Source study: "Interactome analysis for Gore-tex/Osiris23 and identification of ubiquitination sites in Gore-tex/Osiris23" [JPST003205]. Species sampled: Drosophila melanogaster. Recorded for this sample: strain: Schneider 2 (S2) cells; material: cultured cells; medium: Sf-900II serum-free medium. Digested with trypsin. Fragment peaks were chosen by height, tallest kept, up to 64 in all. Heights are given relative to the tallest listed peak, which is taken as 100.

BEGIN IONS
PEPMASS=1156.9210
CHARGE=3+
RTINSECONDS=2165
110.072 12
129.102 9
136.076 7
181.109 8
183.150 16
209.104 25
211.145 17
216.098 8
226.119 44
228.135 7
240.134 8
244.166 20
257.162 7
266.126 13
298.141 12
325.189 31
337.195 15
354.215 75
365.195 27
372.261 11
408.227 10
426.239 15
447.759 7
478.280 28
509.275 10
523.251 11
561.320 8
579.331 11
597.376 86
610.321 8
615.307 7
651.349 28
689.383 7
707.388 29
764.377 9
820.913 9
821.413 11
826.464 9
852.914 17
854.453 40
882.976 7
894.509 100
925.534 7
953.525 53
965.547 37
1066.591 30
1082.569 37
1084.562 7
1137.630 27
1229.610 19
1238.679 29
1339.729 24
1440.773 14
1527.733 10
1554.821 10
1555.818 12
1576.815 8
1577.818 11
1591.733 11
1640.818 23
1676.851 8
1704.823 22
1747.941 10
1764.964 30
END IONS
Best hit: HAGVLTQFVEM(ox)M(ox)TNLPLNTTTATAPAEPQKPK
Confidence: 0.99
Mods: oxidation on M11 and oxidation on M12
Chemical formula: C151H246N40O49S2
Error: -0.5 ppm
Intensity explained: 91%
Taxon: Drosophila melanogaster
Measured neutral mass: 3467.741 Da
Labelled peaks:
ion	m/z
imm H	110.072
y1-H2O	129.102
a2	181.109
internal LP-CO	183.150
b2	209.104
internal LP	211.145
internal TN	216.098
internal PQ	226.119
internal NL	228.135
internal APA	240.134
y2	244.166
internal QK	257.162
b3	266.126
internal PAE	298.141
internal NLP	325.189
internal PQK	354.215
b4	365.195
y3	372.261
internal TNLP	426.239
y8++	447.759
b5	478.280
internal PAEPQ	523.251
b6-H2O	561.320
b6	579.331
y5	597.376
b11++	615.307
internal PAEPQK	651.349
b7-H2O	689.383
b7	707.388
a8	826.464
b15++	852.914
b8	854.453
y17++	882.976
y8	894.509
a9	925.534
b9	953.525
y9	965.547
y10	1066.591
b10	1082.569
y11	1137.630
b11	1229.610
y12	1238.679
y13	1339.729
y14	1440.773
b14-CH4SO	1527.733
y15	1554.821
y15 isotope	1555.818
b14	1591.733
b15-CH4SO	1640.818
b15	1704.823
y17-NH3	1747.941
y17	1764.964